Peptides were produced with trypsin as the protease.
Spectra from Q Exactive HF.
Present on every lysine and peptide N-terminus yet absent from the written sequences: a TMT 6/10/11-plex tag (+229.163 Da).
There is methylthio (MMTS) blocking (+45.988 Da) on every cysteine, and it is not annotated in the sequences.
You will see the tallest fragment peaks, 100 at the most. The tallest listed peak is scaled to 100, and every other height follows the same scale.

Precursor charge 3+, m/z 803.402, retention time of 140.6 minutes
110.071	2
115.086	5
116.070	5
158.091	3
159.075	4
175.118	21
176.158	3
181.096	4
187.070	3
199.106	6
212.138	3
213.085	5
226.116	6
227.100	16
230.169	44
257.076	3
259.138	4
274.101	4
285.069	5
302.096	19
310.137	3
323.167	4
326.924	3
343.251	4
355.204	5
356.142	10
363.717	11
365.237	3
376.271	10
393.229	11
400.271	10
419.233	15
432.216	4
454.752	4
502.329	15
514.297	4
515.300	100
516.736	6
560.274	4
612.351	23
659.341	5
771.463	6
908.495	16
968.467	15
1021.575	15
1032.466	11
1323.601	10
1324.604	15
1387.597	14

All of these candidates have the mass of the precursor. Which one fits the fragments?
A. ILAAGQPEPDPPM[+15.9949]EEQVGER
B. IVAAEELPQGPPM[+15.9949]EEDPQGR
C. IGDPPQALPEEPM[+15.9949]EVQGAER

IGDPPQALPEEPM[+15.9949]EVQGAER, labeled C. Ion matches (b and y): 3 for A, 2 for B and 13 for C.

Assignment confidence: 99%
Peaks accounted for:
158.091 y1-NH3
175.118 y1
199.106 PE-CO internal
213.085 DP internal
226.116 PQ internal
227.100 PE internal
230.169 tag ion
310.137 DPP internal
323.167 PPQ internal
343.251 b1
356.142 PEE internal
400.271 b2
432.216 y4
515.300 b3
516.736 y9++
560.274 y5
612.351 b4
659.341 y6
908.495 b7
968.467 y9-CH4SO
1021.575 b8
1032.466 y9
1323.601 y12-CH4SO
1324.604 y12-CH4SO M+1
1387.597 y12